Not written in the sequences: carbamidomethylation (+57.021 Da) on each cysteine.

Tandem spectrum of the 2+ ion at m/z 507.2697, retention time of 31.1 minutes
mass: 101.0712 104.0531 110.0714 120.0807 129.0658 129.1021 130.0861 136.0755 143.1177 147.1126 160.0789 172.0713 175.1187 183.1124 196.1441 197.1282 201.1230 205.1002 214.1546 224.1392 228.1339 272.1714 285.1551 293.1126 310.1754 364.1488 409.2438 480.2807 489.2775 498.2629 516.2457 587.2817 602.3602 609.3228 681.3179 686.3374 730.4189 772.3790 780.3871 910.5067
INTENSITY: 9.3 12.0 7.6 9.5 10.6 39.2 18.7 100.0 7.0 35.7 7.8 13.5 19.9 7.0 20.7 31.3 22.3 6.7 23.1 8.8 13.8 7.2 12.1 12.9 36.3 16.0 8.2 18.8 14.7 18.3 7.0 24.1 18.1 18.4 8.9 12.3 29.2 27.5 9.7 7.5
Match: QIYEAVYK, 99%
Mods: none
Elemental formula: C48H72N10O14
Theoretical neutral mass: 1012.5229 Da
Precursor error: +1.9 ppm
Intensity explained: 58%
Bonds covered: 6 of 7
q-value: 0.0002
Protein match: Xaa-Pro dipeptidase (LOC116293104, A0A6P8HKP6)
Stretches of unproven order: Q1-I2
Peaks accounted for: a1 at 101.0712, y1-H2O at 129.1021, y1-NH3 at 130.0861, Y immonium at 136.0755, y1 at 147.1126, a2 at 214.1546, b2-H2O at 224.1392, internal YE at 293.1126, y2 at 310.1754, internal YEA at 364.1488, y3 at 409.2438, y4 at 480.2807, parent-H2O++ at 498.2629, b4-H2O at 516.2457, b5-H2O at 587.2817, y5 at 609.3228, y6 at 772.3790
Further peaks fit a co-eluting peptide: NGLQLVQSR, charge 2, m/z 507.79; its peaks: b2 at 172.0713, y1 at 175.1187, b3 at 285.1551, y4 at 489.2775, y5 at 602.3602, y6 at 730.4189

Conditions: The sample was prepared from Actinia fragacea. Experimental condition: material: nematocysts; extract: SDT buffer protein extract, trypsin digest. Protease: trypsin. The instrument was Q Exactive HF.